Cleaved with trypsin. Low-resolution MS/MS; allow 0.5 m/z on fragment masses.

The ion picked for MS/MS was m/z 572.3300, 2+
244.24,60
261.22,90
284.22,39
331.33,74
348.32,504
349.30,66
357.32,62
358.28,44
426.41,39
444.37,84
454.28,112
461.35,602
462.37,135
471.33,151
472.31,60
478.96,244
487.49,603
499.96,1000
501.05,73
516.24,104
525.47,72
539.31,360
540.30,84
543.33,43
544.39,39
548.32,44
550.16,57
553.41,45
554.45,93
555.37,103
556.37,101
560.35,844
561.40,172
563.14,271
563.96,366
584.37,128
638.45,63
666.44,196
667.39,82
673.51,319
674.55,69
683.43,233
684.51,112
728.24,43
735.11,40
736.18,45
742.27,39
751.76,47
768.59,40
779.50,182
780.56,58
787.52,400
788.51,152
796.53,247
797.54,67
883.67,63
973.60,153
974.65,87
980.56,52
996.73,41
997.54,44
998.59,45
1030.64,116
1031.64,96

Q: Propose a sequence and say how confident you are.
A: LGWNLVLSNK
Assignment confidence: firm, 99%

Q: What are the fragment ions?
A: [(261.22, "y2"), (348.32, "y3"), (461.35, "y4"), (560.35, "y5"), (673.51, "y6"), (787.52, "y7"), (973.60, "y8"), (487.49, "y8(2+)"), (1030.64, "y9"), (357.32, "b3"), (471.33, "b4"), (584.37, "b5"), (683.43, "b6"), (796.53, "b7"), (883.67, "b8"), (997.54, "b9"), (244.24, "y2-NH3"), (444.37, "y4-NH3"), (543.33, "y5-NH3"), (454.28, "b4-NH3"), (666.44, "b6-NH3"), (779.50, "b7-NH3"), (980.56, "b9-NH3"), (768.59, "a7"), (462.37, "y4+i"), (472.31, "b4+i"), (561.40, "y5+i"), (667.39, "b6-NH3+i"), (674.55, "y6+i"), (684.51, "b6+i"), (780.56, "b7-NH3+i"), (788.51, "y7+i"), (797.54, "b7+i"), (974.65, "y8+i"), (1031.64, "y9+i")]

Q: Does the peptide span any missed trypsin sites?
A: None present.